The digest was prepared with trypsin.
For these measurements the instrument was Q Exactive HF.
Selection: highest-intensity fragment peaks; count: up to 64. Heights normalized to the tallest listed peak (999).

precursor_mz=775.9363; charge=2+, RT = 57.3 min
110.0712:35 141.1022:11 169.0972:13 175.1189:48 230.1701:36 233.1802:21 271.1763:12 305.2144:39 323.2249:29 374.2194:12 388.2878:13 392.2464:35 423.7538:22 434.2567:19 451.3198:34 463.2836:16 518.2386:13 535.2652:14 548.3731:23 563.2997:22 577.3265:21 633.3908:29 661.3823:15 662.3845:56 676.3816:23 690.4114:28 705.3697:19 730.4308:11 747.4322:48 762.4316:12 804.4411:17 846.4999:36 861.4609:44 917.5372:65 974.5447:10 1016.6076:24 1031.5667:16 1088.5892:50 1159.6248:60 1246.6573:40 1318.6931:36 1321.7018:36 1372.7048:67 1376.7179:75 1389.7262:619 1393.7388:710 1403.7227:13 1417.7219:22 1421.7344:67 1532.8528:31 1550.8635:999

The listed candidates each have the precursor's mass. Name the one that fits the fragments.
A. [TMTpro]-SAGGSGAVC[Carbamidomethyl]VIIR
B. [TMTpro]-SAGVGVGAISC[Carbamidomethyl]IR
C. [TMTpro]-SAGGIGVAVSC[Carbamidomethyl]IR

C, namely [TMTpro]-SAGGIGVAVSC[Carbamidomethyl]IR. b and y ions that find a matching peak: 8 for A, 9 for B and 17 for C.

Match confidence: confident
Matched peaks: 1550.8635 prec, 917.5372 b8, 1159.6248 y12, 1088.5892 y11, 175.1189 y1, 747.4322 b6, 861.4609 y8, 305.2144 cleaved tag, 846.4999 b7, 392.2464 b1, 690.4114 b5, 1016.6076 b9, 577.3265 b4, 705.3697 y6, 804.4411 y7, 463.2836 b2, 1031.5667 y10, 535.2652 y4, 518.2386 y4-NH3, 271.1763 y2-NH3, 974.5447 y9